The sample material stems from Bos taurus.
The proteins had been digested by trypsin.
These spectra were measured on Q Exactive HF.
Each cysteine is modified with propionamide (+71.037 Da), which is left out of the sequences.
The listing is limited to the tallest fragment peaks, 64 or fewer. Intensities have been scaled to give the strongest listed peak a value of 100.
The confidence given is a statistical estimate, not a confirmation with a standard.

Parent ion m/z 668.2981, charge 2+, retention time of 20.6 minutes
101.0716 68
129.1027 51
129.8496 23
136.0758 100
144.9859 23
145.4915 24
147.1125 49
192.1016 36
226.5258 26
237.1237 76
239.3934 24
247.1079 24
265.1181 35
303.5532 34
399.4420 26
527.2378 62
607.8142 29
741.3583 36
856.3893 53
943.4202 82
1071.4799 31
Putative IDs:
1. YTQSN[Deamidated]SVCYAK | 0.98
Elemental formula: C57H86N14O21S
Error: +0.3 ppm
Matched intensity: 73%
Bonds covered: 5 of 10
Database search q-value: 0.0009
Organism: Bos taurus
Order not fixed by the main ion series: Y1-T2, S6-A10
Marked peaks: 101.0716 is imm Q, 129.1027 is y1-H2O, 136.0758 is imm Y, 147.1125 is y1, 237.1237 is a2, 247.1079 is b2-H2O, 265.1181 is b2, 527.2378 is y9-H2O 2+, 741.3583 is y6, 856.3893 is y7, 943.4202 is y8, 1071.4799 is y9